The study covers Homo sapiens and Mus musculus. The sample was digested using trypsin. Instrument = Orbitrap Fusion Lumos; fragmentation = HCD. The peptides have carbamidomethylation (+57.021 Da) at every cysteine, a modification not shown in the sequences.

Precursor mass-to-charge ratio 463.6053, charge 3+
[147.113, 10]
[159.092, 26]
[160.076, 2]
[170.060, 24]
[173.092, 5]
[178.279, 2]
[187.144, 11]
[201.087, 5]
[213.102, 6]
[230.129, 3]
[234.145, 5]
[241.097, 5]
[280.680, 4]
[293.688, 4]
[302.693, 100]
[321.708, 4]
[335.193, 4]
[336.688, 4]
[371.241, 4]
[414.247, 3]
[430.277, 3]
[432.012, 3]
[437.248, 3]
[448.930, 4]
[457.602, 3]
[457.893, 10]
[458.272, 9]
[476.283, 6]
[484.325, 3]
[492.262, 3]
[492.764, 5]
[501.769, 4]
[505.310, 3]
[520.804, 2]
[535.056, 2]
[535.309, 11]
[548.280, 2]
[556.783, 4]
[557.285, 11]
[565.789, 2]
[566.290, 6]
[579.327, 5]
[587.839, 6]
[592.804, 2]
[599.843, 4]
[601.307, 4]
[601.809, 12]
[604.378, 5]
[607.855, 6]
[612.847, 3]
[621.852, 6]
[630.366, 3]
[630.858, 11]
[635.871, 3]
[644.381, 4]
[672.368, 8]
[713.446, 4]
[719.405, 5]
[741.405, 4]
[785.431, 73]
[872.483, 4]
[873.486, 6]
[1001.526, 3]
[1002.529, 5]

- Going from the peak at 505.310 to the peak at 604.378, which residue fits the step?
  Difference 99.068, in line with valine (V) (residue mass 99.068).

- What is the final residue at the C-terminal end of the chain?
  K (lysine).

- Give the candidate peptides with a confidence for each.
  {"TIRIWDVRTTK": "almost certain"}

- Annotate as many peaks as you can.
  147.113 y1 | 159.092 W immonium | 187.144 a2 | 293.688 y5-H2O^2 | 302.693 y5^2 | 371.241 b3 | 457.602 precursor-H2O^3 | 458.272 int(VRTT) | 484.325 b4 | 505.310 y4 | 520.804 b8^2 | 557.285 int(WDVR) | 579.327 y9-NH3^2 | 587.839 y9^2 | 604.378 y5 | 612.847 b10-H2O^2 | 621.852 b10^2 | 635.871 y10-NH3^2 | 644.381 y10^2 | 719.405 y6 | 785.431 b6

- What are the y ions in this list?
  y1, y4, y5, y6, y9 and y10.